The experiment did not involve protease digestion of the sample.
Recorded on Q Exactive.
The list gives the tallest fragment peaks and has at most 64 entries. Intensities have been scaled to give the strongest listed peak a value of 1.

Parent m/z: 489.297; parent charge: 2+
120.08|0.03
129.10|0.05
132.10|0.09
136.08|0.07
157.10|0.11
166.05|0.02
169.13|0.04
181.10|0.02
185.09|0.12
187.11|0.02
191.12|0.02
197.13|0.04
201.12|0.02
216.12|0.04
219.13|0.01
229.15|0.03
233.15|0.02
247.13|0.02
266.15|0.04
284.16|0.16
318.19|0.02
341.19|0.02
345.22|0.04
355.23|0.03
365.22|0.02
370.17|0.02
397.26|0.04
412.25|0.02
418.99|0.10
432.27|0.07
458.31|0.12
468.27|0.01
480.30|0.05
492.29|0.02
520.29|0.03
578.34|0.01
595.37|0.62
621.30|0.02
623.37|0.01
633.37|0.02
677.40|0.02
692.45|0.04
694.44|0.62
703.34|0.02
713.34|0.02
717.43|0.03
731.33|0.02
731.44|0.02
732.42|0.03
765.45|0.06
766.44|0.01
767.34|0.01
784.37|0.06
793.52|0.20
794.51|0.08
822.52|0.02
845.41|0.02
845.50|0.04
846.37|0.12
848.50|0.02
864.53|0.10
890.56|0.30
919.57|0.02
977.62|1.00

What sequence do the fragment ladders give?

Given a precursor m/z of 489.297 and a charge of 2+, the neutral mass equals 976.579 Da.

y-ion ladder, read starting at the C-terminus, from H2O plus a proton (19.018):
y1 132.10: +113.08 = L/I
y3 345.22: +213.12 = possibly G + R, or N + V
y4 458.31: +113.09 = L/I
y5 595.37: +137.06 = H
y6 694.44: +99.07 = V
y8 890.56: +196.12 = possibly P + V
Gap from the last y ion to MH+: 87.03 = S

With a proton (1.007) as the starting point, the b ladder from the N-terminus reads:
b2 185.09: +184.08 = possibly P + S
b3 284.16: +99.07 = V
b5 520.29: +236.13 = possibly H + V
b6 633.37: +113.08 = L/I
Interval from the last b ion to the full peptide (MH+ less H2O): 326.21 = a gap of unknown composition

Between the cleavages of b 185.09 and y 890.56, by the precursor mass: 97.06 = P

That gives SPVVHL<gap 213.12>L; these steps do not settle the rest. I and L are not distinguished.

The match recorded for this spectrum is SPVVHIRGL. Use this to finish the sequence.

213.12: RG, 213.123 by calculation
The peptide's calculated mass is 976.582 Da.

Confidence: 0.99
Identified fragments:
* 132.10 = y1
* 157.10 = a2
* 169.13 = int(PV-CO)
* 185.09 = b2
* 197.13 = int(PV)
* 266.15 = b3-H2O
* 284.16 = b3
* 345.22 = y3
* 365.22 = b4-H2O
* 397.26 = y7++
* 458.31 = y4
* 492.29 = a5
* 520.29 = b5
* 578.34 = y5-NH3
* 595.37 = y5
* 633.37 = b6
* 694.44 = y6
* 890.56 = y8